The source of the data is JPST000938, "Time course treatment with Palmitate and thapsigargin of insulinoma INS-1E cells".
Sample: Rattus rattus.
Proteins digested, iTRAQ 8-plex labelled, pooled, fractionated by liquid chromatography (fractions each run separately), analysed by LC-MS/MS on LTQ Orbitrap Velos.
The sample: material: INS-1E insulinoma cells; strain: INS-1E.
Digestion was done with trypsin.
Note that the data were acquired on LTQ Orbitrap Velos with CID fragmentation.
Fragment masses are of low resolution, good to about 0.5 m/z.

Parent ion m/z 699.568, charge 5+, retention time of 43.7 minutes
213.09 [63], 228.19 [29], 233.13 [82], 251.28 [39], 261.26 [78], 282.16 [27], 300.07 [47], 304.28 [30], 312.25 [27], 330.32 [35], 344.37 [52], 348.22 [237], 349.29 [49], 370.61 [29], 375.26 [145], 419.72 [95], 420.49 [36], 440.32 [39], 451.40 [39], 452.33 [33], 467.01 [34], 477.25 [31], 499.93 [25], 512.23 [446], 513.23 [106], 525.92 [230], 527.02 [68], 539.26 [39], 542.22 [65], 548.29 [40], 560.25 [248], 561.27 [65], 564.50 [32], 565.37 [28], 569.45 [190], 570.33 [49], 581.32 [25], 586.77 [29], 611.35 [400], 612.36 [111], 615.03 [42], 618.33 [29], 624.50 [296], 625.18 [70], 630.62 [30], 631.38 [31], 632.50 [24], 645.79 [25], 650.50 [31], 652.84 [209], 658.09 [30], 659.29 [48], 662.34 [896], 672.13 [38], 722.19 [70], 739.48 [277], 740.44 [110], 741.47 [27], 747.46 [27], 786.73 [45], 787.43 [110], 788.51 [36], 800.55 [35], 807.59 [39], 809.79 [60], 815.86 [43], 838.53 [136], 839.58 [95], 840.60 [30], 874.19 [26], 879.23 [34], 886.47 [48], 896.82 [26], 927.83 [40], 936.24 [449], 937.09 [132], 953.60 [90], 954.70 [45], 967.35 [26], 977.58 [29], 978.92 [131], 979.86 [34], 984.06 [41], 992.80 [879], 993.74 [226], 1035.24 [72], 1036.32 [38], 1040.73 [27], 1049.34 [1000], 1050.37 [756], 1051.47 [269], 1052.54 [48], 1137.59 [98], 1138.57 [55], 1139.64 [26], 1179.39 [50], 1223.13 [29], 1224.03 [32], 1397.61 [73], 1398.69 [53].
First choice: [iTRAQ8plex]-RPEIPTEQSREENLIPYSPDVQVHAER
Conf.: high
Elemental formula: C144[13C]7H241N44[15N]O50 | Calculated mass: 3492.7904 Da | Backbone bonds with an ion: 13 of 26 | Protein match: ER membrane protein complex subunit 1 (Emc1, A0A8I5ZYA8) | Residues: 885-911 | Precursor neutral mass: 3492.804 Da | Residues the ladder does not order: R1-I4, P5-N13, P16-Y17, E26-R27
Peak labels:
304.28,y2
375.26,y3
419.72,y7 2+
512.23,y4
513.23,y4 iso1
525.92,y9 2+
569.45,y10 2+
611.35,y5
612.36,y5 iso1
624.50,b13 3+
662.34,b14 3+
739.48,y6
740.44,y6 iso1
800.55,b4
838.53,y7
936.24,b13 2+
953.60,y8
954.70,y8 iso1
992.80,b14 2+
1049.34,b15 2+
1137.59,y10
1138.57,y10 iso1
1397.61,y12
1398.69,y12 iso1